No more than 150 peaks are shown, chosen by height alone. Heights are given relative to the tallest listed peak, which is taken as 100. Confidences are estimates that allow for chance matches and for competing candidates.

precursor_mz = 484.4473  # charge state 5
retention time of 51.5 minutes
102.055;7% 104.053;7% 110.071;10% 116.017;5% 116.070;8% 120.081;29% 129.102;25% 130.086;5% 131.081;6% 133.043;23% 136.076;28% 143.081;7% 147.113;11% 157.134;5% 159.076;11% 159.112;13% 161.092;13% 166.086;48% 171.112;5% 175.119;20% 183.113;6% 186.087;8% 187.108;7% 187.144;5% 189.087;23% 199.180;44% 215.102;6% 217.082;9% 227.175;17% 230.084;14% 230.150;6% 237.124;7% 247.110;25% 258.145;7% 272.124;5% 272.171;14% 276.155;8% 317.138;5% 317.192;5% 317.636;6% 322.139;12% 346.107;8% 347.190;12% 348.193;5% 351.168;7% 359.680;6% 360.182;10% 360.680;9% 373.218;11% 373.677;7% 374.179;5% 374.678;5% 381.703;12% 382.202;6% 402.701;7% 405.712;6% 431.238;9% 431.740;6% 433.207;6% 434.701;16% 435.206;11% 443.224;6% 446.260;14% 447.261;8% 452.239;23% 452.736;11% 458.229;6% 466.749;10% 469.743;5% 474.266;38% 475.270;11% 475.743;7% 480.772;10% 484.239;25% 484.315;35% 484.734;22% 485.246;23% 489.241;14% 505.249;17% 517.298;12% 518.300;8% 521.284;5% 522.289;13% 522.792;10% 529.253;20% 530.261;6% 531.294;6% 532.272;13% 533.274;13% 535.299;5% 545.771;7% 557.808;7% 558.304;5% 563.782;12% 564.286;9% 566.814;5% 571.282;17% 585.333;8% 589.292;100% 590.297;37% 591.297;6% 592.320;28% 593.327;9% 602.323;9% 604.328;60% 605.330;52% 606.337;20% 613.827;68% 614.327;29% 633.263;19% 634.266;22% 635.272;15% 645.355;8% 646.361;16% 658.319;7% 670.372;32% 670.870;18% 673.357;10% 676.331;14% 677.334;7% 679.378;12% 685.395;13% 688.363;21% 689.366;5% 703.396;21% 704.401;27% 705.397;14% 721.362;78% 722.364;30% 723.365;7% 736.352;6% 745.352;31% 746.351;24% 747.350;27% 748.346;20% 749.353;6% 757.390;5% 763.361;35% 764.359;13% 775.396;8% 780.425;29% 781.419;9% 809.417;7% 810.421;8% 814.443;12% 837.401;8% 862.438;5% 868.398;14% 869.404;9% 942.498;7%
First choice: LRGPNHSVVTAC[+57.0215]STGAHAIGDAAR, 90%
Mass error: +0.8 ppm; Explained intensity: 10%; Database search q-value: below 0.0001
Matched peaks:
110.071,Imm-H
133.043,Imm-C(cam)
175.119,y1+
317.192,y3+
381.703,b7++
382.202,b7++ iso1
405.712,y8++
431.238,b8++
431.740,b8++ iso1
469.743,y10++
480.772,b9++
489.241,y5+
521.284,b5-NH3+
522.289,b10-H2O++
522.792,b10-H2O++ iso1
531.294,b10++
557.808,b11-H2O++
558.304,b11-H2O++ iso1
563.782,y12++
564.286,y12++ iso1
566.814,b11++
602.323,y6+
673.357,y7+
810.421,y8+
Likely co-fragmented peptide: M[+15.9949]NKNELVSAVAEK/3 at m/z 483.58, with y1+ 147.113, y2+ 276.155, y3+ 347.190, y4+ 446.260, y5+ 517.298, y6+ 604.328, b5+ 633.263, y7+ 703.396, b6+ 746.351

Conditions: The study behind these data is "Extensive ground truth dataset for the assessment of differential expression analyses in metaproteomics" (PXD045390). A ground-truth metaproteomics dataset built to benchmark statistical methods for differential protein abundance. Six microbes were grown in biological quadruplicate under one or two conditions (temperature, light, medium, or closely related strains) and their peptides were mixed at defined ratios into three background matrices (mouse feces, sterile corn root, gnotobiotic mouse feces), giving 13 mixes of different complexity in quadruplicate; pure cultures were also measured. The digestion used trypsin. Tandem mass spectra were obtained on Orbitrap Exploris 480 by means of HCD fragmentation.